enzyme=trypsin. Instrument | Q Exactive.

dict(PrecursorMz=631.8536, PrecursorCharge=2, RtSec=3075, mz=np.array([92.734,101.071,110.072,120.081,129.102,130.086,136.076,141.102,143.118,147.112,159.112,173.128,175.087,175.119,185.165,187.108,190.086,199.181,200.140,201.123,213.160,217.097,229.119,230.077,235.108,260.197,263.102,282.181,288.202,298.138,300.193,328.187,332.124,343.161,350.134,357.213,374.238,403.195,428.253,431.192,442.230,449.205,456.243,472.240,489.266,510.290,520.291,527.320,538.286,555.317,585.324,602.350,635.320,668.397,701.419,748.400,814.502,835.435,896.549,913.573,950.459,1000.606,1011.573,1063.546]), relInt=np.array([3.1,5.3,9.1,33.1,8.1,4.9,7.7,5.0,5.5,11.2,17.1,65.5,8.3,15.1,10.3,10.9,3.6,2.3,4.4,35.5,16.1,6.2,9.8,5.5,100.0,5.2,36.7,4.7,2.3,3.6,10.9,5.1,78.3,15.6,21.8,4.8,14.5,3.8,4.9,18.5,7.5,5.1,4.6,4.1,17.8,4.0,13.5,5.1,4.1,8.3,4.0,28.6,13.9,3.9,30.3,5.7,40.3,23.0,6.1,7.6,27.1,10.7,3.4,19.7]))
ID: DFSVLVLDNIK
Confidence: confident, 99%
Close rivals: none
Calculated mass: 1261.6918 Da | Mass error: +0.7 ppm | Share of listed intensity explained: 69% | Order not fixed by the main ion series: D1-F2
Peak assignments: {"y1 +K": 147.11, "y2 +I": 260.20, "y3 +N": 374.24, "y4 +D": 489.27, "y5 +L": 602.35, "y6 +V": 701.42, "y7 +L": 814.50, "y8 +V": 913.57, "y9 +S": 1000.61, "b2 +DF": 263.10, "b3 +S": 350.13, "b4 +V": 449.21, "y1-H2O": 129.10, "y1-NH3": 130.09, "y3-NH3": 357.21, "y4-NH3": 472.24, "y5-NH3": 585.32, "y8-NH3": 896.55, "b3-H2O": 332.12, "b4-H2O": 431.19, "a2": 235.11, "internal SV-CO": 159.11, "internal VL-CO": 185.17, "internal SV": 187.11, "internal LD-CO": 201.12, "internal VL": 213.16, "internal LD": 229.12, "internal DN": 230.08, "internal SVL-H2O": 282.18, "internal SVL": 300.19, "internal VLD": 328.19, "internal LDN": 343.16, "internal VLDN": 442.23, "internal LDNI": 456.24, "immonium F": 120.08}